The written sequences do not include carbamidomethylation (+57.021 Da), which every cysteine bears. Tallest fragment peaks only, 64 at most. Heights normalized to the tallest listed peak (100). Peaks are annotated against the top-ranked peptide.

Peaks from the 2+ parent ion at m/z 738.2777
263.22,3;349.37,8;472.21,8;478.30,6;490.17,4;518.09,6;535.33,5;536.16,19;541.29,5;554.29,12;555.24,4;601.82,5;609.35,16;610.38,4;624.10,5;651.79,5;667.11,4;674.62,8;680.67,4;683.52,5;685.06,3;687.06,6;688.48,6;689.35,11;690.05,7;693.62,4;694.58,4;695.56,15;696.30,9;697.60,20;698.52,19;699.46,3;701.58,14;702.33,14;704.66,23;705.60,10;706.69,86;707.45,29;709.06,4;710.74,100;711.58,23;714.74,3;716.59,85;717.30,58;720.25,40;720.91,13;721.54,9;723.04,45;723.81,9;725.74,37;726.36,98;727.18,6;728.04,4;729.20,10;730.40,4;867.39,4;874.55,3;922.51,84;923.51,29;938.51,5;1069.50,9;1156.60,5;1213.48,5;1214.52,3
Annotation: 922.51 y8, 720.25 b7-H2O, 923.51 y8 isotope, 536.16 b5-H2O, 609.35 y5, 554.29 b5, 729.20 precursor-H2O++, 1069.50 y9, 349.37 y3, 478.30 y4, 1213.48 y11, 535.33 y9++, 1156.60 y10, 867.39 b8, 555.24 b5 isotope, 610.38 y5 isotope, 263.22 b2
Peptide: M[Oxidation]DGSM[Oxidation]PSEMESSR
Confidence: 99%
Alternative assignments: none in contention
Molecular formula: C54H90N16O26S3
Calculated mass: 1474.5374 Da
Intensity explained: 23%
Bond coverage: 7 of 12
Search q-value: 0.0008
Observed mass: 1474.541 Da

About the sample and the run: The sample comes from Homo sapiens. The protease used was trypsin. The peptide ions were fragmented by CID; the mass spectrometer was LTQ Orbitrap Velos. Expect fragment mass errors of up to 0.5 m/z.